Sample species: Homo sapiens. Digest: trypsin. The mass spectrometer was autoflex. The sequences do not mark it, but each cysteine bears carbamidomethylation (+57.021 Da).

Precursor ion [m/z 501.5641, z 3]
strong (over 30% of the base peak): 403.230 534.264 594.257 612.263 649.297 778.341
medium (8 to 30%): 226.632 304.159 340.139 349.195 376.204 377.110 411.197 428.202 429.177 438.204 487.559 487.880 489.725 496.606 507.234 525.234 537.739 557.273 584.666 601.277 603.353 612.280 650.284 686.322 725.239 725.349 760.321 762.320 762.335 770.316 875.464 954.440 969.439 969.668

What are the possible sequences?
SSVHGGSIEDMVER 0.99

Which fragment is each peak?
304.159 -> y2, 403.230 -> y3, 411.197 -> b4, 489.725 -> y8(2+), 507.234 -> b6-18, 525.234 -> b6, 534.264 -> y4, 537.739 -> y10-18(2+), 594.257 -> b7-18, 612.280 -> b7, 649.297 -> y5, 725.349 -> b8, 760.321 -> y6-18, 778.341 -> y6, 969.439 -> b10

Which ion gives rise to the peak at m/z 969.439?
m/z 969.439 is b10: the first 10 residues (SSVHGGSIED), charge 1+.

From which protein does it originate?
Interferon-induced protein 44-like (IFI44L, Q53G44), residues 30 to 43.

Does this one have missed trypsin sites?
None.